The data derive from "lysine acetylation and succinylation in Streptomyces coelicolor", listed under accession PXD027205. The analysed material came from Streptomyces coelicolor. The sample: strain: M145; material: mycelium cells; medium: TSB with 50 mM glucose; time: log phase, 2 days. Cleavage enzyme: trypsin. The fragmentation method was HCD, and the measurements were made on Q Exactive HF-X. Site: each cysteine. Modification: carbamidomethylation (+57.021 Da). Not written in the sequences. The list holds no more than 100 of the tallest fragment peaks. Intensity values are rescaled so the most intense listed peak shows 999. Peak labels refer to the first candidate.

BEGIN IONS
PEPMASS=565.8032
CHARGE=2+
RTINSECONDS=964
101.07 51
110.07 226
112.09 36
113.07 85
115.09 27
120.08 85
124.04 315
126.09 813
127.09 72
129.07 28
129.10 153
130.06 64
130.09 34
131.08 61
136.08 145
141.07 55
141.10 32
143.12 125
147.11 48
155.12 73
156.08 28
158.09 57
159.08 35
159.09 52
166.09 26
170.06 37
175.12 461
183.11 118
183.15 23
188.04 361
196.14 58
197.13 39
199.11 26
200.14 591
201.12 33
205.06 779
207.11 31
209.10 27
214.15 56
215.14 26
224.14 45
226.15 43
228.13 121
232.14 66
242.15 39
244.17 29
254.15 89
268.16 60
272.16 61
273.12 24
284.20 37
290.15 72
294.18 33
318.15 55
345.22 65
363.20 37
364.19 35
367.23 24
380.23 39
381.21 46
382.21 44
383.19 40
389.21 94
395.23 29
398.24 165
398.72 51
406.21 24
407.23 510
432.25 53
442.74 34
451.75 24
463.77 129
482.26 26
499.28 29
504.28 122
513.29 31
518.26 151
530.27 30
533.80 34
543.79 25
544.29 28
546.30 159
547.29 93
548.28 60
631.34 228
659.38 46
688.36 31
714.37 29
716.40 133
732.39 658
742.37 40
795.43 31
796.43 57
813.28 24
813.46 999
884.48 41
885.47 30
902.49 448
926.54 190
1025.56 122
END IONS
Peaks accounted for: {"175.12": "y1 +R", "232.14": "y2 +G", "345.22": "y3 +L", "432.25": "y4 +S", "546.30": "y5 +N", "716.40": "y6 +K[Acetyl]", "813.46": "y7 +P", "407.23": "y7^2", "926.54": "y8 +L", "463.77": "y8^2", "205.06": "b2 +GM[Oxidation]", "318.15": "b3 +L", "158.09": "y1-NH3", "796.43": "y7-NH3", "398.72": "y7-NH3^2", "141.07": "b2-CH4SO", "254.15": "b3-CH4SO", "533.80": "prec-CH4SO^2", "382.21": "internal PK[Acetyl]N", "112.09": "Imm-R-NH3", "126.09": "Imm-K(ac)-NH3", "143.12": "Imm-K(ac)"}
Best match: GM[Oxidation]LPK[Acetyl]NSLGR
Posterior probability: 99%
Modified residues: oxidation on M2 and acetylation on K5 | Theoretical neutral mass: 1129.5914 Da | Error: +0.4 ppm | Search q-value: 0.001 | From protein: Large ribosomal subunit protein uL13 (rplM, Q53874) | Protein's organism: Streptomyces coelicolor | Neutral mass: 1129.592 Da